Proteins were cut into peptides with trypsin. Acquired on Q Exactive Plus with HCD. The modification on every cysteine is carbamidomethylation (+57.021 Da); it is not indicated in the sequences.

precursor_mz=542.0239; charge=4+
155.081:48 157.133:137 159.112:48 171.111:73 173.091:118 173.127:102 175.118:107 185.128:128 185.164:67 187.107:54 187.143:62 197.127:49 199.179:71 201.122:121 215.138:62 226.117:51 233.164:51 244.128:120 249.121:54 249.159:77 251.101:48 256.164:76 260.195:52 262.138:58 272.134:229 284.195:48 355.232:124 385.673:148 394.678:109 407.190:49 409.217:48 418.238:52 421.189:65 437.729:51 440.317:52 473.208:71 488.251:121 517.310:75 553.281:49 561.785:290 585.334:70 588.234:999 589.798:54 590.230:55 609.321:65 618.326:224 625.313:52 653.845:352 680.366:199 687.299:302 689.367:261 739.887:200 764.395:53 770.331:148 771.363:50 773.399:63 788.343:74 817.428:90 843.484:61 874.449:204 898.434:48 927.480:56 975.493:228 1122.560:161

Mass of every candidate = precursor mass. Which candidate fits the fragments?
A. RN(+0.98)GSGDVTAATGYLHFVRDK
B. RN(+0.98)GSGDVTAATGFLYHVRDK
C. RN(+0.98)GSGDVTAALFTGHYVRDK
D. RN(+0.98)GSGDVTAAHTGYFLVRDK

Answer: C
How many b and y ions does each candidate match? 13 for A, 15 for B, 22 for C and 13 for D.

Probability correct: 98%
Peak annotations:
155.081 TA-H2O internal
157.133 AL-CO internal
173.091 TA internal
173.127 VT-CO internal
185.128 AL internal
201.122 VT internal
244.128 y2-H2O
249.121 FT internal
256.164 AAL internal
262.138 y2
272.134 b2
385.673 b8-H2O++
394.678 b8++
409.217 y6++
418.238 y3
421.189 b9-H2O++
437.729 y7++
473.208 b5
488.251 y8++
517.310 y4
561.785 y9++
588.234 b6
609.321 y10-H2O++
618.326 y10++
653.845 y11++
680.366 y5
687.299 b7
689.367 y12++
739.887 y13++
770.331 b8-H2O
788.343 b8
817.428 y6
874.449 y7
975.493 y8
1122.560 y9